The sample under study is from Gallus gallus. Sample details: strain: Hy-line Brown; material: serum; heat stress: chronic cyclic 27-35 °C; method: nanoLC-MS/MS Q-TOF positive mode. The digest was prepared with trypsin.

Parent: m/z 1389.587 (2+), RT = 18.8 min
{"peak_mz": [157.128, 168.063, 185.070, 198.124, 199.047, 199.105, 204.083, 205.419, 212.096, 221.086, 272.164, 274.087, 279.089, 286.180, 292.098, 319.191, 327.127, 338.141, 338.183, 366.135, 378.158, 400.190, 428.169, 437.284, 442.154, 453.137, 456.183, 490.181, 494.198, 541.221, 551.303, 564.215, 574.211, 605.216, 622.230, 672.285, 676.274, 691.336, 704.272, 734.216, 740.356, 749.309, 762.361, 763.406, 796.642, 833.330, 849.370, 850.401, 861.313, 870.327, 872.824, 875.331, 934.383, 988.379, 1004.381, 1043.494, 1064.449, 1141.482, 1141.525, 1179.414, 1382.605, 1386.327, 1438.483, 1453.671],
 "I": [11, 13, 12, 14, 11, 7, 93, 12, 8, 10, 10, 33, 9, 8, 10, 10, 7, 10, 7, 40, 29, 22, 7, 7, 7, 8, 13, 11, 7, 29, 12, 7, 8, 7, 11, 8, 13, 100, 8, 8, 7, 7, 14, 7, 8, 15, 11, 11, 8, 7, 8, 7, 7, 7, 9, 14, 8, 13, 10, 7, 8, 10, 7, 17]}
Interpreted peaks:
- 319.191: y3
- 691.336: y6
- 762.361: y7
- 849.370: y8
- 1141.525: y10
- 1382.605: y12
- 1453.671: y13
- 378.158: b3
- 541.221: b4
- 704.272: b5
- 833.330: b6
- 934.383: b7
- 442.154: int YDY
- 605.216: int YDYY
Top hit: VYDYYETDEFAIQEYSAPC[Propionamide]TTAK (low)
Precursor neutral mass: 2777.159 Da